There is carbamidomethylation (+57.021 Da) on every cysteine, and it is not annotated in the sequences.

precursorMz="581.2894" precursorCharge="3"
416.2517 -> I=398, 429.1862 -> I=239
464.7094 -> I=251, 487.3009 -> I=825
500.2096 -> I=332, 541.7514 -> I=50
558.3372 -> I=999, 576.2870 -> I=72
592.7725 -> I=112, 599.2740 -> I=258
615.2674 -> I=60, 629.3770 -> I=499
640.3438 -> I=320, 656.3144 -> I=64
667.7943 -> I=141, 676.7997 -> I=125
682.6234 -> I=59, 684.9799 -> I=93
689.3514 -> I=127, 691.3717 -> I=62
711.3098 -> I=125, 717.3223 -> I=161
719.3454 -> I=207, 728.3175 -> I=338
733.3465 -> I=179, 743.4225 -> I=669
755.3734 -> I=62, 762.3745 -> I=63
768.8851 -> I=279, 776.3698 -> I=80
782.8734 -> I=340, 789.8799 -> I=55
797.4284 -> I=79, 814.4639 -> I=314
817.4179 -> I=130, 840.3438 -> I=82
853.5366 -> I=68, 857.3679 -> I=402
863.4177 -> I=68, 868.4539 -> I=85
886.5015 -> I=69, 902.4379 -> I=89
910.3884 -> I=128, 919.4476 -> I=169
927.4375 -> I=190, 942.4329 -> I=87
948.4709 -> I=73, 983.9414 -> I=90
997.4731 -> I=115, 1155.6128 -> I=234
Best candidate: NQQEVEEAANAAAVAAR, 99%
Calculated monoisotopic mass: 1740.8391 Da | Error: +4.2 ppm | Share of listed intensity explained: 50% | Backbone bonds with an ion: 9 of 16 | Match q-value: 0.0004 | Stretches of unproven order: N1-E4, A13-R17
What each peak is:
y5 487.3009
b4 500.2096
y6 558.3372
b5 599.2740
y7 629.3770
b6 728.3175
y8 743.4225
y9-NH3 797.4284
y9 814.4639
b7-NH3 840.3438
b7 857.3679
y10-NH3 868.4539
b8-H2O 910.3884

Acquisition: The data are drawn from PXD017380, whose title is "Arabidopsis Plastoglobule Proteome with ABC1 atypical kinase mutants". organism=Arabidopsis thaliana. Experimental condition: strain: Col-0; time: 2.5 weeks growth; medium: soil, 16 hour photoperiod. Proteolysis: trypsin. Spectrometer: Q Exactive.